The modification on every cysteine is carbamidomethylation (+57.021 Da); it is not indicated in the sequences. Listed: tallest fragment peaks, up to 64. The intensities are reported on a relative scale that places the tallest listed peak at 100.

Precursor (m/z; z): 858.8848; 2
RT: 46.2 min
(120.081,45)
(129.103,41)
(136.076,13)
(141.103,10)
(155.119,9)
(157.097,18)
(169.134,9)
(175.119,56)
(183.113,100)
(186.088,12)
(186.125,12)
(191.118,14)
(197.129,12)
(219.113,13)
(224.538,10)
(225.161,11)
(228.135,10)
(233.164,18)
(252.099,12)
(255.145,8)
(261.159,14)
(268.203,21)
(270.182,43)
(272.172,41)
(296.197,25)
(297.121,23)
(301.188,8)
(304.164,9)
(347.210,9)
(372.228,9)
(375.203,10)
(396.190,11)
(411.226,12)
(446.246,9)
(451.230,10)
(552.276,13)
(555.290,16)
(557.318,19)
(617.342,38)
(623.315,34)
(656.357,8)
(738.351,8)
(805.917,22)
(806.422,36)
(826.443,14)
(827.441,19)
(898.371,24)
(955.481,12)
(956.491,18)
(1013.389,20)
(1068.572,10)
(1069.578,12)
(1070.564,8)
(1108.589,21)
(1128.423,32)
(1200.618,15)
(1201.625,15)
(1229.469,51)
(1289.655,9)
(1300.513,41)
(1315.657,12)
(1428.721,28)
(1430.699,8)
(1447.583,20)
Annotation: 175.12 [y1 +R]; 304.16 [y2 +E]; 451.23 [y3 +F]; 552.28 [y4 +T]; 623.32 [y5 +A]; 738.35 [y6 +D]; 898.37 [y7 +C]; 1013.39 [y8 +D]; 1128.42 [y9 +D]; 1229.47 [y10 +T]; 1300.51 [y11 +A]; 1447.58 [y12 +F]; 157.10 [b2 +GV]; 270.18 [b3 +I]; 129.10 [a2]; 120.08 [F immonium]
Sequences that fit:
- GVIFATDDCDATFER [very strong, 99%]
Modified residues: only the fixed ones | Formula: C73H109N19O27S | Monoisotopic mass: 1715.7461 Da | Cleavages seen: 13 of 14 | Neutral mass: 1715.755 Da | Order taken from the database: G1-V2

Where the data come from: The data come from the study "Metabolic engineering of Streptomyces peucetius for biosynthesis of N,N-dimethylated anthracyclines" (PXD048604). The sample derives from Streptomyces peucetius subsp. caesius. Proteolysis was carried out with trypsin. Run on Q Exactive HF, fragmented with HCD.